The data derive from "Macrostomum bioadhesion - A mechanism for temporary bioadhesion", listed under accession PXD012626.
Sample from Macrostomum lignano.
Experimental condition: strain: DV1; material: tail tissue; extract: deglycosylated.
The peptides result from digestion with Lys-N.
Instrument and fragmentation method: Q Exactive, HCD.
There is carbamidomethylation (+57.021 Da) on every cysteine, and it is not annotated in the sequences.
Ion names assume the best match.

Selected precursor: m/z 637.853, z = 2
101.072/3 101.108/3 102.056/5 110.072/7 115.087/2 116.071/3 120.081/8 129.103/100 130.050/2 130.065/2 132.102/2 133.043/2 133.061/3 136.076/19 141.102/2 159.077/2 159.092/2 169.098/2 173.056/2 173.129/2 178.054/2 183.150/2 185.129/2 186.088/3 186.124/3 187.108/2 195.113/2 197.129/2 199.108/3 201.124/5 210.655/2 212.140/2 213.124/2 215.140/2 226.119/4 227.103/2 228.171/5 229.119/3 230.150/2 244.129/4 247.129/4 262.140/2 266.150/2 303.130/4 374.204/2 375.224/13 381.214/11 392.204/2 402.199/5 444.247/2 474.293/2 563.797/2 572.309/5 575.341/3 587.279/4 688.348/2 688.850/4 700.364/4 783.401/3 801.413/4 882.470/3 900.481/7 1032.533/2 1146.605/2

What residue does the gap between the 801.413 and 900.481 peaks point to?
The residue matching the gap of 99.068 is valine (V), residue mass 99.068.

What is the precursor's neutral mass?
It is 1273.691 Da, since (m/z − 1.00728) × 2 gives that value.

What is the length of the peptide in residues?
12 residues.

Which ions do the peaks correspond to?
101.07: Q immonium, 101.11: a1, 132.10: y1, 212.14: b2-H2O, 213.12: b2-NH3, 229.12: y2-H2O, 230.15: b2, 247.13: y2, 374.20: a4, 375.22: y3, 392.20: b8-H2O^2, 402.20: b4, 444.25: internal TVKD, 474.29: y4, 563.80: b11-NH3^2, 572.31: b11^2, 575.34: y5, 587.28: b6, 700.36: b7, 783.40: b8-H2O, 801.41: b8, 882.47: b9-H2O, 900.48: b9, 1146.61: y11

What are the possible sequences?
KTGDGQITVKDL
Confidence: 99%

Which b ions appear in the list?
b2, b4, b6, b7, b8, b9 and b11.

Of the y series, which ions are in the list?
y1, y2, y3, y4, y5 and y11.

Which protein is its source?
Calmodulin (A0A1I8F6Y1), residues 60 to 71 (not unique: other genes encoding it, 3).

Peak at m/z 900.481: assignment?
The ion at m/z 900.481 is b9, corresponding to the first 9 residues (KTGDGQITV), charge 1+.